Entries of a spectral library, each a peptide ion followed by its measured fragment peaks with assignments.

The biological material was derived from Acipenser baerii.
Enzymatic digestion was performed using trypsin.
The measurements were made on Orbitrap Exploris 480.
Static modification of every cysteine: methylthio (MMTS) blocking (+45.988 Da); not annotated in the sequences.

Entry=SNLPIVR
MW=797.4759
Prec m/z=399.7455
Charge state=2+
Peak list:
102.086 [2.7]
105.066 [1.2]
115.056 [3.8]
120.080 [1.9]
123.117 [2.0]
129.099 [7.0]
136.075 [1.4]
147.111 [3.3]
157.077 [9.1]
167.045 [2.9]
175.118 [10.9] y1+
183.130 [7.5]
185.070 [9.6]
187.146 [1.4]
197.129 [1.2]
200.139 [2.5]
202.083 [60.1] b2+
211.134 [4.7]
219.135 [1.0]
232.140 [2.3]
246.133 [1.1]
257.161 [3.1] y2-NH3+
270.145 [7.8]
274.187 [3.1] y2+
290.145 [1.2]
325.148 [1.9]
360.200 [2.4]
367.198 [2.1]
385.270 [5.5]
387.271 [10.7] y3+
436.228 [4.3]
467.298 [4.2] y4-NH3+
484.324 [100.0] y4+
597.408 [18.1] y5+
668.446 [1.9]
694.420 [1.8] y6-NH3+
Confidence in the match: confident